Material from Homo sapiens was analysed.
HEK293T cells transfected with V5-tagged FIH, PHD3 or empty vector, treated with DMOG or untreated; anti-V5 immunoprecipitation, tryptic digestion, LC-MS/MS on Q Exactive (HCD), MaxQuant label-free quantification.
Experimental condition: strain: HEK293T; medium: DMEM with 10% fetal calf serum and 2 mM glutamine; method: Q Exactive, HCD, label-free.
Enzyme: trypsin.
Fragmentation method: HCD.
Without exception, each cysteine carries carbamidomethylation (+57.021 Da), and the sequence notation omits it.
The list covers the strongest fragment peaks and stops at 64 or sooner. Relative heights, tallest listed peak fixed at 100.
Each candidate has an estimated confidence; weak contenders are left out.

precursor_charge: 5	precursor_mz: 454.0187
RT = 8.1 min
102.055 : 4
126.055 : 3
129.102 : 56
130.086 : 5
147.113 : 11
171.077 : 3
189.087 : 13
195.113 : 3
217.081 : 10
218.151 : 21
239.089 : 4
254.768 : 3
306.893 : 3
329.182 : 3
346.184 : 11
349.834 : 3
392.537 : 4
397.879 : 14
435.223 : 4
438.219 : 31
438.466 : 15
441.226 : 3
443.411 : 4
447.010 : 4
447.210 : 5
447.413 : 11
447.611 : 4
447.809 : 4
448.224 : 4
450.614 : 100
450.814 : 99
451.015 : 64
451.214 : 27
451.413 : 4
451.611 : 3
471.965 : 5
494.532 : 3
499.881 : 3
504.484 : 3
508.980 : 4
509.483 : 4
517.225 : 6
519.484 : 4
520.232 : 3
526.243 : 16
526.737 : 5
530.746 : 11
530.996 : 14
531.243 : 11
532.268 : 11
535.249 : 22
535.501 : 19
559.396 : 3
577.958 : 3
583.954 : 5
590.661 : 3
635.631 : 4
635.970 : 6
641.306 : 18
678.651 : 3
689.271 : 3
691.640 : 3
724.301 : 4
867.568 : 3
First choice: KSEGDGDKEEKKEDSEKEAK
Assignment confidence: 0.90
Modifications: none; Elemental formula: C91H152N26O41; Calculated mass: 2265.0608 Da; Precursor mass error: -1.6 ppm; Share of listed intensity explained: 60%; Bonds covered: 8 of 19; Protein's organism: Homo sapiens; Observed mass: 2265.057 Da; Order not fixed by the main ion series: K1-E3, G4-D5, G6-D7, K8-E10, K12-D14, S15-E18
Peak identities: y1 147.113 | y2 218.151 | y6²⁺ 346.184 | y9²⁺ 532.268 | y10³⁺ 397.879 | y15³⁺ 583.954 | y17³⁺ 641.306 | b5 517.225 | b7 689.271 | y1-H2O 129.102 | y1-NH3 130.086 | y3-H2O 329.182 | precursor-NH3⁵⁺ 450.614 | imm E 102.055 | precursor-NH3⁵⁺ iso1 450.814 | precursor-NH3⁵⁺ iso2 451.015 | precursor-NH3⁵⁺ iso3 451.214